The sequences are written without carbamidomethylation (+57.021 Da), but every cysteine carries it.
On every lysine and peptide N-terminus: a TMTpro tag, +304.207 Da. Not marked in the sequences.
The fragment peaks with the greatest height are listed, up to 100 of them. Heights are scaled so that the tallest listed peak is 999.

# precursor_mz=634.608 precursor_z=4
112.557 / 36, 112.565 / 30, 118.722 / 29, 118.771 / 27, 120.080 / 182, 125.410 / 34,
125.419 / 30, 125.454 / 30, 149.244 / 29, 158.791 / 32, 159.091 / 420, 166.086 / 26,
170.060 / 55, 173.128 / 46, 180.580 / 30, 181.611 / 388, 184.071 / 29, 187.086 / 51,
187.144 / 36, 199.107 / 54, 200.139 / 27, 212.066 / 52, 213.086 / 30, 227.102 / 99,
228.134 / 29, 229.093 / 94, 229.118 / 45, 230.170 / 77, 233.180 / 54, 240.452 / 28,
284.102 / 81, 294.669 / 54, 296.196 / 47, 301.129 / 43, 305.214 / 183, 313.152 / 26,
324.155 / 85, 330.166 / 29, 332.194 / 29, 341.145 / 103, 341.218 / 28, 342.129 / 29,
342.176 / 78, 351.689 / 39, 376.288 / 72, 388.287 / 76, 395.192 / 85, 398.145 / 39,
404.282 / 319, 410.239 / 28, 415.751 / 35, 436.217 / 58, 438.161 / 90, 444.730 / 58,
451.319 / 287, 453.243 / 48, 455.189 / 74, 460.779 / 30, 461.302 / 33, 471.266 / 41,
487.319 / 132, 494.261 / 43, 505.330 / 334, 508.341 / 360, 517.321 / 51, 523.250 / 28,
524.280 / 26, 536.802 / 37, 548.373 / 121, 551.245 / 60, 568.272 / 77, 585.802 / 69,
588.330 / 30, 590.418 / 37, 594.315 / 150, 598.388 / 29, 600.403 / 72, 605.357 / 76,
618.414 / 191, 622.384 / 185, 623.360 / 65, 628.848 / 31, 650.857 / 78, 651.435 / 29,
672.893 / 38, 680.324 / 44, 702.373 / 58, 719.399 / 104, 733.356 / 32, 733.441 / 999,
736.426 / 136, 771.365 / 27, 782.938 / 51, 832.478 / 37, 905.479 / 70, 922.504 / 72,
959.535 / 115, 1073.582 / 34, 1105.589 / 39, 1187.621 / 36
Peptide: VTIDPENNLISIWNNGK 99%
Modified residues: only the fixed ones; Molecular formula: C101[13C]14H185N25[15N]4O34; Calculated mass: 2534.3990 Da; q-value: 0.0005; Protein: DNA topoisomerase 2-alpha (TOP2A, P11388); Residues: 107-123; Order not fixed by the main ion series: P5-E6, L9-I12
Peak annotations: W immonium (159.091); internal PE-28 (199.107); internal NL-28 (200.139); internal DP (213.086); internal PE (227.102); internal NL (228.134); internal NN (229.093); internal ID (229.118); internal WN (301.129); tag ion (305.214); internal TID (330.166); internal PEN (341.145); internal NLI (341.218); internal DPE (342.129); internal NNL (342.176); a(1) (376.288); b(1) (404.282); y(1) (451.319); y(5)-17^2 (453.243); internal PENN (455.189); b(2)-18 (487.319); b(2) (505.330); y(2) (508.341); internal PENNL (568.272); a(3) (590.418); b(3)-18 (600.403); y(3)-17 (605.357); b(3) (618.414); y(3) (622.384); y(4)-17 (719.399); b(4) (733.441); y(4) (736.426); y(5)-17 (905.479); y(5) (922.504); b(6) (959.535); b(7) (1073.582); y(7)-17 (1105.589); b(8) (1187.621)

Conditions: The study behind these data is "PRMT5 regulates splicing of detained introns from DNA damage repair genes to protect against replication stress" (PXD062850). Species of origin: Homo sapiens. Conditions of this sample: material: Merkel cell carcinoma cells. Digestion: trypsin. Spectra were recorded on Orbitrap Eclipse using HCD fragmentation.